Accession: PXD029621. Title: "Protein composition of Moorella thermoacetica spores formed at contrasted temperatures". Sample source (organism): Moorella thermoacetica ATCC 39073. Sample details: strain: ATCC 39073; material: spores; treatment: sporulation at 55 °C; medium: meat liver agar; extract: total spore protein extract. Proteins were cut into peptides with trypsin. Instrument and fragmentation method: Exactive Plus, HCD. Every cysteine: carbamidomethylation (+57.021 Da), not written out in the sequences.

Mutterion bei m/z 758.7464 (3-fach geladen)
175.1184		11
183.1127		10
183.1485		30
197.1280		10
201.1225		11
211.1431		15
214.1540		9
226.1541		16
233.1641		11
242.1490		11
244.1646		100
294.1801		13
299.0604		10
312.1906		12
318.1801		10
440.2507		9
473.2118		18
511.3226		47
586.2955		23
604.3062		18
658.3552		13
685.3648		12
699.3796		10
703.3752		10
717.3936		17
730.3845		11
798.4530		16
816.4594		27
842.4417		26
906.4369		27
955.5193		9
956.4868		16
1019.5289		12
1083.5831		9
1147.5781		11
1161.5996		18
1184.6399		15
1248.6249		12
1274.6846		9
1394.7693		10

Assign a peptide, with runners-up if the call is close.
LSAGAGFIVPITGAIM(ox)TM(ox)PGLPK
Est. probability: 99%

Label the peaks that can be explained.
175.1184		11 unknown
183.1127		10 b2-H2O
183.1485		30 int PI-CO
197.1280		10 int VP
201.1225		11 b2
211.1431		15 int PI
214.1540		9 unknown
226.1541		16 y2-H2O
233.1641		11 unknown
242.1490		11 int GAI
244.1646		100 y2
294.1801		13 int PIT-H2O
299.0604		10 unknown
312.1906		12 int PIT
318.1801		10 int GFI
440.2507		9 int PITGA
473.2118		18 unknown
511.3226		47 y5
586.2955		23 b7-H2O
604.3062		18 b7
658.3552		13 y6
685.3648		12 unknown
699.3796		10 b8-H2O
703.3752		10 unknown
717.3936		17 b8
730.3845		11 unknown
798.4530		16 b9-H2O
816.4594		27 b9
842.4417		26 y8-CH4SO
906.4369		27 y8
955.5193		9 y9-CH4SO
956.4868		16 unknown
1019.5289		12 y9
1083.5831		9 y11-CH4SO
1147.5781		11 y11
1161.5996		18 unknown
1184.6399		15 unknown
1248.6249		12 y12
1274.6846		9 unknown
1394.7693		10 y14-CH4SO

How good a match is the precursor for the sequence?
m/z calculated: 758.7461. Resulting error: +0.4 ppm.

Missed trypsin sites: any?
None.

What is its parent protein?
Formate--tetrahydrofolate ligase (fhs, Q2RM91), residues 518 to 540; it is shared, with other genes numbering 1.